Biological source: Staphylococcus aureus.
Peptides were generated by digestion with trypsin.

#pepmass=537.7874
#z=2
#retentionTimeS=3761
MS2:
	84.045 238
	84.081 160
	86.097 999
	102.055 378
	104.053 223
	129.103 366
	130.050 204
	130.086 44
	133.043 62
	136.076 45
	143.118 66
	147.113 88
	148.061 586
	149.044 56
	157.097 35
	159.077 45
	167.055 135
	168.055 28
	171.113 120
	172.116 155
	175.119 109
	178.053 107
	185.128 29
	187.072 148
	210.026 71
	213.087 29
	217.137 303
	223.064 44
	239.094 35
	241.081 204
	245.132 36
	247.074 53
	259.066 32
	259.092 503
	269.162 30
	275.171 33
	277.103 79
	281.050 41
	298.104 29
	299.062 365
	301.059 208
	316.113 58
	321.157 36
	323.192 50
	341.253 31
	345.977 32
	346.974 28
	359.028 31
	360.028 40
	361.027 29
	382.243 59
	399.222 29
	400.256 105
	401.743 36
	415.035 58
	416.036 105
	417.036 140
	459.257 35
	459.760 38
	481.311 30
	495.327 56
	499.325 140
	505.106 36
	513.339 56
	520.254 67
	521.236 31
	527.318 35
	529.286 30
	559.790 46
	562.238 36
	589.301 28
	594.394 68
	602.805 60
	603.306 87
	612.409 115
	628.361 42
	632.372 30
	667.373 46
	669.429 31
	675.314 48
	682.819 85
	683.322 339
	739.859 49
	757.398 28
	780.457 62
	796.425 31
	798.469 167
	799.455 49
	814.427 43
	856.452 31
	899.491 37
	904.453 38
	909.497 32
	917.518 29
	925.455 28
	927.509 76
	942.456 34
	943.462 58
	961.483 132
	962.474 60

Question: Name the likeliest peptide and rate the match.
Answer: IGTKLVGEEE [99%]

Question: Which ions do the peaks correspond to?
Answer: 84.045 = imm. E-H2O, 84.081 = imm. K-NH3, 86.097 = imm. L/I, 102.055 = imm. E, 130.050 = y1-H2O+, 143.118 = a2+, 148.061 = y1+, 171.113 = b2+, 259.092 = y2-H2O+, 277.103 = y2+, 298.104 = int. GEE-H2O, 316.113 = int. GEE, 341.253 = int. KLV, 382.243 = b4-H2O+, 399.222 = int. LVGE, 400.256 = b4+, 495.327 = b5-H2O+, 513.339 = b5+, 562.238 = y5+, 594.394 = b6-H2O+, 612.409 = b6+, 669.429 = b7+, 675.314 = y6+, 780.457 = b8-H2O+, 798.469 = b8+, 904.453 = y8+, 909.497 = b9-H2O+, 927.509 = b9+, 943.462 = y9-H2O+, 961.483 = y9+

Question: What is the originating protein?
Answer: Pyridoxal phosphate homeostasis protein (AS572_05115, A0A5S9I3I2), residues 215 to 224 (shared; other genes: 5).

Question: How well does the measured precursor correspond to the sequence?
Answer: The expected m/z is 537.7875, making the error -0.2 ppm.